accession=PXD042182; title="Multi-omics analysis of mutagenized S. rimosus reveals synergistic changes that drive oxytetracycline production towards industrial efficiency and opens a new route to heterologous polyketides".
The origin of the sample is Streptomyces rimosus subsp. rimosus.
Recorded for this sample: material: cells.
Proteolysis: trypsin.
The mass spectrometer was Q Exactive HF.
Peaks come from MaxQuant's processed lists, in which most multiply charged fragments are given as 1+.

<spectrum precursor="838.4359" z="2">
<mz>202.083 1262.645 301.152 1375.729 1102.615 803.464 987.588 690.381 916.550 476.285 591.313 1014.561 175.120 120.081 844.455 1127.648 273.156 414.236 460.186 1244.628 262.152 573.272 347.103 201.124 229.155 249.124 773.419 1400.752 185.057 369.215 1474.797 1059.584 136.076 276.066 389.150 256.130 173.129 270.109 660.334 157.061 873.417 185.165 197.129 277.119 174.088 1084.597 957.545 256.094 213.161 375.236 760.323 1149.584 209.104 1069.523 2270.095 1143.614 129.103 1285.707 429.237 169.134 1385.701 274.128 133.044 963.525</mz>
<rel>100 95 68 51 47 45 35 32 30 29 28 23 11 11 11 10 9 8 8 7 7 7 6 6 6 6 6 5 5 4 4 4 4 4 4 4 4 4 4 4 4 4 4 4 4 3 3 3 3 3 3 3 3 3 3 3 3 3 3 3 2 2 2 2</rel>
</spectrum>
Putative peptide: SNVLC(cam)DALLVDTISR (0.99)
PTMs: carbamidomethylation on C5
Calculated monoisotopic mass: 1674.8611 Da
Mass error: -2.3 ppm
Intensity explained: 81%
Cleavages seen: 13 of 14
From protein: FeS cluster assembly protein SufB (sufB, A0ABY3Z8R3)
Species: Streptomyces rimosus
Peaks accounted for: imm(C(cam)) = 133.04; internal IS-CO = 173.13; a2 = 174.09; y1 = 175.12; b2-NH3 = 185.06; internal VL-CO = 185.17; internal IS = 201.12; b2 = 202.08; internal VL = 213.16; y2 = 262.15; a3 = 273.16; internal C(cam)D = 276.07; b3 = 301.15; internal C(cam)DA = 347.10; y3 = 375.24; internal LC(cam)D = 389.15; b4 = 414.24; internal LVDT = 429.24; internal LC(cam)DA = 460.19; y4 = 476.29; y5 = 591.31; y6 = 690.38; y7 = 803.46; b8 = 873.42; y8 = 916.55; y9 = 987.59; y10-H2O = 1084.60; y10 = 1102.62; y11-H2O = 1244.63; y11 = 1262.65; y12 = 1375.73; y13 = 1474.80